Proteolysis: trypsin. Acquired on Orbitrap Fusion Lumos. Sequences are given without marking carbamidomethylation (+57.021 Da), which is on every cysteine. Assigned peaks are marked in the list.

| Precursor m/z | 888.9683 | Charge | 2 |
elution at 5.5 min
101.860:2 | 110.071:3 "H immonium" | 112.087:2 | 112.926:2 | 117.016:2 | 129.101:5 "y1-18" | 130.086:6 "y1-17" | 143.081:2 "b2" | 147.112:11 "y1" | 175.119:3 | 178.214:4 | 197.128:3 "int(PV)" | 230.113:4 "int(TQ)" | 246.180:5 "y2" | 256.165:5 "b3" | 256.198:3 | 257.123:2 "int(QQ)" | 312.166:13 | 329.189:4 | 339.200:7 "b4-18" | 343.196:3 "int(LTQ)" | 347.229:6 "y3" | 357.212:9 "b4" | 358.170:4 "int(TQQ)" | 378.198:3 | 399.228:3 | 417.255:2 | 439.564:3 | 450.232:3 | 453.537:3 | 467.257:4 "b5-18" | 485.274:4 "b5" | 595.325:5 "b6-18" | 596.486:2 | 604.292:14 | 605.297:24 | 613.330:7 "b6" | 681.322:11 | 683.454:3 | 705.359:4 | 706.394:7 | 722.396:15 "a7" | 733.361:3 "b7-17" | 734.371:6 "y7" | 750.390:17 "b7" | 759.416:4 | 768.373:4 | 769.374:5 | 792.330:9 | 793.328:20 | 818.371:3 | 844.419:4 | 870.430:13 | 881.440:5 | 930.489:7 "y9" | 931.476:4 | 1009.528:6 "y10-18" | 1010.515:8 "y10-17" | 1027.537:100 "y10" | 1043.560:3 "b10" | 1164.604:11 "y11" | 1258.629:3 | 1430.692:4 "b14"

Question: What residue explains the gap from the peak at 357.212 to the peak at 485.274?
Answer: The peaks are 128.062 apart, matching glutamine (Q) with residue mass 128.059.

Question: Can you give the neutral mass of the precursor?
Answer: (m/z − 1.00728) × 2 = 1775.922 Da.

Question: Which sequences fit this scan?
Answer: {"AALTQQHPPVTNGDTVK": "99%"}

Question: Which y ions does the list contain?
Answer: y1, y2, y3, y7, y9, y10 and y11.

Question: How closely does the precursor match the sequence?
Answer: The computed m/z is 888.9656; the error is therefore +3.1 ppm.